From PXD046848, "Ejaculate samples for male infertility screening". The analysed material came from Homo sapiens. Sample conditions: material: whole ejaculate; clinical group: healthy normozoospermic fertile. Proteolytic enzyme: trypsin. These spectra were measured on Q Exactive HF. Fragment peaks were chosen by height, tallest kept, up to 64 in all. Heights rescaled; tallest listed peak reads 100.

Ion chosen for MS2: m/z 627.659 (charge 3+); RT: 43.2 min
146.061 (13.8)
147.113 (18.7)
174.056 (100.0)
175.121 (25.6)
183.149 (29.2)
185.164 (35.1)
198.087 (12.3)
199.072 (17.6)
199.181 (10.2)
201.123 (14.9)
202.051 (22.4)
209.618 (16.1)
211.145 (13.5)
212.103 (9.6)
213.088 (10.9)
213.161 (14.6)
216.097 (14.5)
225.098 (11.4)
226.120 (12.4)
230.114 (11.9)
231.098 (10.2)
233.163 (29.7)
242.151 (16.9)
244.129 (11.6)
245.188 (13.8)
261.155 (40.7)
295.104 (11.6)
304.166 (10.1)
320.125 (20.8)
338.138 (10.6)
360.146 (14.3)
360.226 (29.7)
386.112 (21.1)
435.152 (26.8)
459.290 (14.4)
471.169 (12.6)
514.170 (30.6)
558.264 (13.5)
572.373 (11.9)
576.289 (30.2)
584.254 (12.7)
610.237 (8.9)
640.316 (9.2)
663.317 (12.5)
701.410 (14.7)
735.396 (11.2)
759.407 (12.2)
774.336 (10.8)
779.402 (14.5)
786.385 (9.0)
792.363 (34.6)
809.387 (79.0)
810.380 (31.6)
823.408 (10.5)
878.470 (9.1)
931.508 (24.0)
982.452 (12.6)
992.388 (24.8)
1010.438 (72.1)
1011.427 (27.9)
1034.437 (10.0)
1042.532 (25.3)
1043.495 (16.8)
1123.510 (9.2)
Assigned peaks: 147.113 = y1, 261.155 = y2, 360.226 = y3, 459.290 = y4, 572.373 = y5, 701.410 = y6, 931.508 = y8, 360.146 = b4, 610.237 = b6, 244.129 = y2-NH3, 1042.532 = y9-NH3
Candidates, best first:
* GSQSSYVLQTEELVVNK | 0.99
Formula: C81H133N21O30
Calculated monoisotopic mass: 1879.9527 Da
Share of listed intensity explained: 16%
Bond coverage: 9 of 16
Species: Homo sapiens
Residues whose order the peaks leave open: G1-S4, S5-Y6, V7-Q9, T10-E11